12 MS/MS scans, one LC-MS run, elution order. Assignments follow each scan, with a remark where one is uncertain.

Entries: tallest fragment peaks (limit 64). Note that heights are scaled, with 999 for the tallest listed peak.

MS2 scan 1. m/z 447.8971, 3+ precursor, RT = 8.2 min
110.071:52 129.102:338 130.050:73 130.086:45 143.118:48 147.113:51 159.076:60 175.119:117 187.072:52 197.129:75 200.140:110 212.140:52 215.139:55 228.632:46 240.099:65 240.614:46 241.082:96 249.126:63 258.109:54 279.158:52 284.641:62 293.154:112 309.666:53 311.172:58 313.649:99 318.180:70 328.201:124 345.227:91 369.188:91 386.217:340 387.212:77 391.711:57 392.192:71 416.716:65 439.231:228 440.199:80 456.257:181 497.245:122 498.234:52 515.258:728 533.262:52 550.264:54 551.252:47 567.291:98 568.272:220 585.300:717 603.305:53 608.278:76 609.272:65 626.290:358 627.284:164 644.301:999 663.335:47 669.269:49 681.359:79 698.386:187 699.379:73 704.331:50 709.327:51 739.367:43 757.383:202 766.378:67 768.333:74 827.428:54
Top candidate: KAQQELEEQT(-18.01)R (prob. 0.85)
PTMs: dehydration on T10; Elemental formula: C55H92N18O21; Bond coverage: 8 of 10; Organism: Mus musculus
Explained peaks: 175.119: y1, 386.217: y3, 515.258: y4, 644.301: y5, 757.383: y6, 200.140: b2, 328.201: b3, 456.257: b4, 228.632: b4(2+), 585.300: b5, 293.154: b5(2+), 698.386: b6, 827.428: b7, 369.188: y3-17, 497.245: y4-18, 498.234: y4-17, 249.126: y4-18(2+), 626.290: y5-18, 313.649: y5-18(2+), 311.172: b3-17, 439.231: b4-17, 567.291: b5-18, 568.272: b5-17, 284.641: b5-17(2+), 681.359: b6-17, 240.099: int QE-18, 258.109: int QE

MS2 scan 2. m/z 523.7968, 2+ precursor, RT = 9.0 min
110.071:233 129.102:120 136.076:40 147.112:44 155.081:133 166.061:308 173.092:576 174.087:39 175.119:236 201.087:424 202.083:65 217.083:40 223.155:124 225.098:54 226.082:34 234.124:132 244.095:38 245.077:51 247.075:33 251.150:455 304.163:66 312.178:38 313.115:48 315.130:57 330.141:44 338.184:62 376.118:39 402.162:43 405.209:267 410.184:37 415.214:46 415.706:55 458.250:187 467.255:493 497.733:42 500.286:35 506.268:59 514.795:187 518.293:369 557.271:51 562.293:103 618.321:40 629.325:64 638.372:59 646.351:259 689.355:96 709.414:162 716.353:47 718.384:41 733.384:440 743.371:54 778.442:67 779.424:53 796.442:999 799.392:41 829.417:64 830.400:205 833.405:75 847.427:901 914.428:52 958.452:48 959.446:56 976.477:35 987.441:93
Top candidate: IHSANVLHR (prob. 0.99)
PTMs: none; Elemental formula: C45H75N17O12; Bond coverage: 6 of 8
Explained peaks: 175.119: y1, 312.178: y2, 638.372: y5, 709.414: y6, 796.442: y7, 467.255: y8(2+), 251.150: b2, 338.184: b3, 779.424: y7-17, 458.250: y8-18(2+), 718.384: b7-17, 223.155: a2, 514.795: prec-18(2+), 110.071: H immonium

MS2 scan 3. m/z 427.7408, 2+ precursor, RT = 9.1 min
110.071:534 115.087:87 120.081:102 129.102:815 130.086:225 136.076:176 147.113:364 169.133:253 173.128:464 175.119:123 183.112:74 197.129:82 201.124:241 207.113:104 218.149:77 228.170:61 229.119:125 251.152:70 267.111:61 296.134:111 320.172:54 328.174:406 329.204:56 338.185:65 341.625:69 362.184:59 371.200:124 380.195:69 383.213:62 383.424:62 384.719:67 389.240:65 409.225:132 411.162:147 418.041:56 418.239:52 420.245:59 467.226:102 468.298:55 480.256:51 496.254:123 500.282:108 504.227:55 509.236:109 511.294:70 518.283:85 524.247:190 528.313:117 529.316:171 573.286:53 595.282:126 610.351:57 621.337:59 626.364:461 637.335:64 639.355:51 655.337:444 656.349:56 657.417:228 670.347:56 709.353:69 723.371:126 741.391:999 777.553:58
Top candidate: IDGTHIAK (prob. 0.99)
PTMs: none; Elemental formula: C37H63N11O12; Bond coverage: 6 of 7
Explained peaks: 147.113: y1, 218.149: y2, 468.298: y4, 626.364: y6, 741.391: y7, 371.200: y7(2+), 229.119: b2, 524.247: b5, 637.335: b6, 129.102: y1-18, 130.086: y1-17, 723.371: y7-18, 201.124: a2, 496.254: a5, 296.134: int GTH, 411.162: int DGTH, 110.071: H immonium

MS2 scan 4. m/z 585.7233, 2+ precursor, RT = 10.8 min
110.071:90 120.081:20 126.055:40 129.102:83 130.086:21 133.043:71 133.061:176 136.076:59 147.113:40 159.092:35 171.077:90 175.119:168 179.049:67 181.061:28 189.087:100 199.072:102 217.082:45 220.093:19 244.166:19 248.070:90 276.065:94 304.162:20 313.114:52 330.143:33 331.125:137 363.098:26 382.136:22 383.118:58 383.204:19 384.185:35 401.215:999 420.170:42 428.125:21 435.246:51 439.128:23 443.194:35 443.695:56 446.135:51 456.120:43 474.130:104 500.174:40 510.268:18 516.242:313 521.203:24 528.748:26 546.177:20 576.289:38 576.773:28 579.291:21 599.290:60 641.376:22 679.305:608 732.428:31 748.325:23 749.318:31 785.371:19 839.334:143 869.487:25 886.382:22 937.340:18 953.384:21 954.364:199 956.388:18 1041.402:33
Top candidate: ESN(+0.98)C(+57.02)YDPER (prob. 0.99)
PTMs: deamidation on N3 and carbamidomethylation on C4; Elemental formula: C46H67N13O21S; Bond coverage: 8 of 8
Explained peaks: 175.119: y1, 304.162: y2, 401.215: y3, 516.242: y4, 679.305: y5, 839.334: y6, 420.170: y6(2+), 954.364: y7, 1041.402: y8, 521.203: y8(2+), 217.082: b2, 383.204: y3-18, 384.185: y3-17, 937.340: y7-17, 199.072: b2-18, 474.130: b4-18, 189.087: a2, 248.070: int N(+0.98)C(+57.02)-28, 276.065: int N(+0.98)C(+57.02), 363.098: int SN(+0.98)C(+57.02), 439.128: int N(+0.98)C(+57.02)Y, 133.043: C(cam) immonium, 136.076: Y immonium

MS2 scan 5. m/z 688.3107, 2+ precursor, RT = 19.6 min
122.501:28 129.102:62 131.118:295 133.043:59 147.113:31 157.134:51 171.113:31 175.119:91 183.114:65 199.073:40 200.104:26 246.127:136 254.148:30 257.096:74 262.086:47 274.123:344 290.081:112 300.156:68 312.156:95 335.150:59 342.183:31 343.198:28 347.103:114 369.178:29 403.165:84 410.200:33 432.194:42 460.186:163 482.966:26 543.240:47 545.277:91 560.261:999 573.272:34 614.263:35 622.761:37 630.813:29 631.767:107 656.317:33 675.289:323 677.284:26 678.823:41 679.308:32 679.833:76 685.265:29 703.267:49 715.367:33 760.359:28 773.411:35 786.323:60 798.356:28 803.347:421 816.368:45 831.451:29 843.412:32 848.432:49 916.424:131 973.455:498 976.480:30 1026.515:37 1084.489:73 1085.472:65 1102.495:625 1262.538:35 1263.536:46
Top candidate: LC(+57.02)EGLQDPQC(+57.02)R (prob. 0.99)
PTMs: carbamidomethylation on C2 and carbamidomethylation on C10; Elemental formula: C54H90N18O20S2; Bond coverage: 9 of 10; Organism: Mus musculus
Explained peaks: 175.119: y1, 335.150: y2, 560.261: y4, 675.289: y5, 803.347: y6, 916.424: y7, 973.455: y8, 1102.495: y9, 1262.538: y10, 631.767: y10(2+), 274.123: b2, 403.165: b3, 460.186: b4, 573.272: b5, 543.240: y4-17, 786.323: y6-17, 1084.489: y9-18, 1085.472: y9-17, 622.761: y10-18(2+), 246.127: a2, 432.194: a4, 545.277: a5, 679.308: prec-18(2+), 171.113: int GL, 262.086: int C(+57.02)E-28, 290.081: int C(+57.02)E, 300.156: int EGL, 347.103: int C(+57.02)EG, 133.043: C(cam) immonium, 1263.536: y10+i

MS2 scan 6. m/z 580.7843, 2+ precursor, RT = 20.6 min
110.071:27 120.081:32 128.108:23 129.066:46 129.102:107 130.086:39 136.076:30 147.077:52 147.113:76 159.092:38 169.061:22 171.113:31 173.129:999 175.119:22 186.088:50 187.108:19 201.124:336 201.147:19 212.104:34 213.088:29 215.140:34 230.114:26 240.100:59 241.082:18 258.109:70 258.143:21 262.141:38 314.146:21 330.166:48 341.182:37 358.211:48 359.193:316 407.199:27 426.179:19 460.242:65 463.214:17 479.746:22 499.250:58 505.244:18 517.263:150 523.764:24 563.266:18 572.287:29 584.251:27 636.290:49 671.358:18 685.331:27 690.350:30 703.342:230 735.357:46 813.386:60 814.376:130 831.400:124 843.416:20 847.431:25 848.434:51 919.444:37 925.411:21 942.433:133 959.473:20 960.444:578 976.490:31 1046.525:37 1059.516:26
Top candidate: TVEQWGTPDK (prob. 0.99)
PTMs: none; Elemental formula: C51H77N13O18; Bond coverage: 9 of 9; Organism: Mus musculus
Explained peaks: 147.113: y1, 262.141: y2, 359.193: y3, 460.242: y4, 517.263: y5, 703.342: y6, 831.400: y7, 960.444: y8, 1059.516: y9, 201.124: b2, 330.166: b3, 129.102: y1-18, 130.086: y1-17, 341.182: y3-18, 499.250: y5-18, 685.331: y6-18, 813.386: y7-18, 814.376: y7-17, 407.199: y7-18(2+), 942.433: y8-18, 173.129: a2, 213.088: int PD, 230.114: int EQ-28, 240.100: int EQ-18, 258.109: int EQ, 159.092: W immonium

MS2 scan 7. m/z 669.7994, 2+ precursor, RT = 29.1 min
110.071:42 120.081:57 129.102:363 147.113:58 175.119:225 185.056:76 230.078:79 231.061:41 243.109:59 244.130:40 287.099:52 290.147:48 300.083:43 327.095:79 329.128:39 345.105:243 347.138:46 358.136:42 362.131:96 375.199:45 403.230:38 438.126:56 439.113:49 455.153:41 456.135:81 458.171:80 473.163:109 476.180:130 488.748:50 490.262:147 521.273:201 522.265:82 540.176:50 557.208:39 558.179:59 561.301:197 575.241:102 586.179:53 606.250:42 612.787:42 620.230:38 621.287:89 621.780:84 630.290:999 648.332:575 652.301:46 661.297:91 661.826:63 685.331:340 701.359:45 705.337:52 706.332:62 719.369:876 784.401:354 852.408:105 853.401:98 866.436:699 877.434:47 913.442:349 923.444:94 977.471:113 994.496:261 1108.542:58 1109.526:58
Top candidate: DN(+0.98)NQFASASLDR (prob. 0.70); else DNN(+0.98)QFASASLDR (prob. 0.30)
The site of the modification is ambiguous.
Organism: Mus musculus
Explained peaks for the first candidate: 175.119: y1, 290.147: y2, 403.230: y3, 490.262: y4, 561.301: y5, 648.332: y6, 719.369: y7, 866.436: y8, 994.496: y9, 1108.542: y10, 231.061: b2, 345.105: b3, 473.163: b4, 620.230: b5, 701.359: y7-18, 977.471: y9-17, 488.748: y9-18(2+), 327.095: b3-18, 455.153: b4-18, 456.135: b4-17, 230.078: int N(+0.98)N, 243.109: int NQ, 358.136: int N(+0.98)NQ, 120.081: F immonium

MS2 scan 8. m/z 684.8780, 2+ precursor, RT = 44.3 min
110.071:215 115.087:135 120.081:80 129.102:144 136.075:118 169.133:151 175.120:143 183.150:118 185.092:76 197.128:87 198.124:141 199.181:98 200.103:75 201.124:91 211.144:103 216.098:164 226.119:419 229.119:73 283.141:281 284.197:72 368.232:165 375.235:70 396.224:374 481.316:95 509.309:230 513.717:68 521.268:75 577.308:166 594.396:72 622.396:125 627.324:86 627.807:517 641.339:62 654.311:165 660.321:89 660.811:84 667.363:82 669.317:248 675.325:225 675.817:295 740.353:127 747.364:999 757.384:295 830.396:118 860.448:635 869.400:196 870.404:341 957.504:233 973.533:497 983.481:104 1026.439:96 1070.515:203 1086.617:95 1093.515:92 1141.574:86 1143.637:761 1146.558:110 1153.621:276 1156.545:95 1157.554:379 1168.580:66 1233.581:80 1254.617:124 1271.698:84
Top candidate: PQGLILPESGTTR (prob. 0.99)
PTMs: none; Elemental formula: C59H101N17O20; Bond coverage: 8 of 12; Organism: Mus musculus
Explained peaks: 175.120: y1, 521.268: y5, 747.364: y7, 860.448: y8, 973.533: y9, 1086.617: y10, 1143.637: y11, 1271.698: y12, 226.119: b2, 283.141: b3, 396.224: b4, 509.309: b5, 622.396: b6, 198.124: a2, 368.232: a4, 481.316: a5, 594.396: a6, 284.197: int GLI

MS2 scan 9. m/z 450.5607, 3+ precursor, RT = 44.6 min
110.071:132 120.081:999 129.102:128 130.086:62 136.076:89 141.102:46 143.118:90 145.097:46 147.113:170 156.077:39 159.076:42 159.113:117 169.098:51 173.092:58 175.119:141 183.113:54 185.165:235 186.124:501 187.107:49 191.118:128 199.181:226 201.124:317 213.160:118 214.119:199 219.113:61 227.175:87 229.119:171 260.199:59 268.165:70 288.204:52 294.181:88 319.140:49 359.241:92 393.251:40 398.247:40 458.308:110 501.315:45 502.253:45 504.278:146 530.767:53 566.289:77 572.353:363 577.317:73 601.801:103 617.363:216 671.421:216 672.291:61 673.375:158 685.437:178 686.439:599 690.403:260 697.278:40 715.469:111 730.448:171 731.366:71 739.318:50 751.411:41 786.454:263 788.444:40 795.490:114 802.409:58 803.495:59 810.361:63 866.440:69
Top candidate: FAAGHDGGMIVFK (prob. 0.99)
PTMs: none; Elemental formula: C62H92N16O16S; Bond coverage: 9 of 12; Organism: Mus musculus
Explained peaks: 147.113: y1, 294.181: y2, 393.251: y3, 751.411: y7, 866.440: y8, 502.253: y9(2+), 530.767: y10(2+), 566.289: y11(2+), 601.801: y12(2+), 219.113: b2, 129.102: y1-18, 130.086: y1-17, 191.118: a2, 110.071: H immonium, 120.081: F immonium

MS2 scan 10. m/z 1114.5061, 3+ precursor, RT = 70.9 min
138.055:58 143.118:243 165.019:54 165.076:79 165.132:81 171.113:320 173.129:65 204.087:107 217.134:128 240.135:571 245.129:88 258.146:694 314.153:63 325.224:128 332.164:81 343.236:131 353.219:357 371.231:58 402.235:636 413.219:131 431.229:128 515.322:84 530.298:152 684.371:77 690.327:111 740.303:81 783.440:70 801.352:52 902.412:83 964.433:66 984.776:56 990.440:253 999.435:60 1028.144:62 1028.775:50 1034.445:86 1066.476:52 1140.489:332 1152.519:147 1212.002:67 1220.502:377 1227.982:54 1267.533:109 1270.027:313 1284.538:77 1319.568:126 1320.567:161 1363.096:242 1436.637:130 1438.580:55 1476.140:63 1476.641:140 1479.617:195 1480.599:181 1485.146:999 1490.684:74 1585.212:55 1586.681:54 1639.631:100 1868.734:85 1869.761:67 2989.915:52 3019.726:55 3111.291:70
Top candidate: AVSLPFSVVC(+57.02)PDAKTQC(+57.02)PDDSTC(+57.02)C(+57.02)ELPTGK at M+2 (prob. 0.99)
PTMs: carbamidomethylation on C10, carbamidomethylation on C17, carbamidomethylation on C23 and carbamidomethylation on C24; Elemental formula: C139H223N37O50S4; Bond coverage: 18 of 29; Organism: Mus musculus
Explained peaks: 402.235: y4, 515.322: y5, 964.433: y8, 1152.519: y10, 1267.533: y11, 1479.617: y13, 740.303: y13(2+), 1639.631: y14, 1868.734: y16, 1034.445: y18(2+), 1140.489: y20(2+), 1220.502: y21(2+), 1270.027: y22(2+), 1319.568: y23(2+), 1363.096: y24(2+), 1436.637: y25(2+), 1485.146: y26(2+), 1585.212: y28(2+), 171.113: b2, 258.146: b3, 371.231: b4, 1212.002: y21-17(2+), 1476.140: y26-18(2+), 1476.641: y26-17(2+), 240.135: b3-18, 353.219: b4-18, 684.371: b7-18, 783.440: b8-18, 143.118: a2, 343.236: a4, 217.134: int PF-28, 245.129: int PF, 314.153: int PFS-18, 332.164: int PFS, 431.229: int PFSV, 530.298: int PFSVV, 690.327: int PFSVVC(+57.02)

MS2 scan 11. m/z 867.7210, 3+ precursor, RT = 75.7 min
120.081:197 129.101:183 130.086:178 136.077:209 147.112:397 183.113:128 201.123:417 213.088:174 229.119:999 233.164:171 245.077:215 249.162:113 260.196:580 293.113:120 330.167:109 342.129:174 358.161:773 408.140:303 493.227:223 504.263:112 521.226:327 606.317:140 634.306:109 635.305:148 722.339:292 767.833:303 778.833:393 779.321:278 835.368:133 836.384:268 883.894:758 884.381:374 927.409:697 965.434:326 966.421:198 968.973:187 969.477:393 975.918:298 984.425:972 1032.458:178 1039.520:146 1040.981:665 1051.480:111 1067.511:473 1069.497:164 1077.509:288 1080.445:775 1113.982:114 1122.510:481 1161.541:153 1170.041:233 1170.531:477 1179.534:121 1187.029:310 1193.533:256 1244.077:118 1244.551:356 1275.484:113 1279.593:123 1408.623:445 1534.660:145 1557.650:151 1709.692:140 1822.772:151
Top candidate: unknown

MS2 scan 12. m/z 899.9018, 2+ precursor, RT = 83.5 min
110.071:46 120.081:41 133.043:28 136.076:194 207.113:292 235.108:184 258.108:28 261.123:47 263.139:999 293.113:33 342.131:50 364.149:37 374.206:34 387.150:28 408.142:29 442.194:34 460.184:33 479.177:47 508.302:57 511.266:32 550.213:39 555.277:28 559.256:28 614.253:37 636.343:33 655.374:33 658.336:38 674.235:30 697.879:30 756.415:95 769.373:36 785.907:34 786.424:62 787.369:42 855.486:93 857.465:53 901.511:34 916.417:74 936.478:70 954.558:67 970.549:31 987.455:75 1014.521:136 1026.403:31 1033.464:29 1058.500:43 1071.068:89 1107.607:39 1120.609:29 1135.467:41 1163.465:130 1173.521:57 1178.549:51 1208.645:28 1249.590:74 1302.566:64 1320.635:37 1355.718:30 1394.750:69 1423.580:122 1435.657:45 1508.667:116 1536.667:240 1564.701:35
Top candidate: AYEDAAEEFHPYIPF (prob. 0.99)
PTMs: none; Elemental formula: C86H111N17O26; Bond coverage: 9 of 14; Organism: Mus musculus
Explained peaks: 263.139: y2, 636.343: y5, 1178.549: y9, 1249.590: y10, 1320.635: y11, 1435.657: y12, 1564.701: y13, 235.108: b2, 364.149: b3, 479.177: b4, 550.213: b5, 1026.403: b9, 1163.465: b10, 1423.580: b12, 1536.667: b13, 207.113: a2, 1135.467: a10, 1508.667: a13, 258.108: int DAA, 261.123: int PY, 293.113: int YE, 374.206: int PYI, 387.150: int EDAA, 408.142: int YED, 511.266: int HPYI, 110.071: H immonium, 120.081: F immonium, 136.076: Y immonium

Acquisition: This one is from Mus musculus. Nuclear/cytoplasmic protein kit extraction, sonication, acetone precipitation, trypsin digestion, DTT/IAA; nanoLC (EASY-nLC 1200, 25 cm C18, 90 min gradient) on Orbitrap Exploris 480 with FAIMS (-45/-65 V), DDA top-25 HCD. Sample conditions: material: primary myoblasts; genotype: floxed control (Tnf flox); time: 2 days differentiation; extract: cytoplasmic protein fraction. The protein sample was treated with trypsin for digestion. Instrument and fragmentation method: Orbitrap Exploris 480, HCD.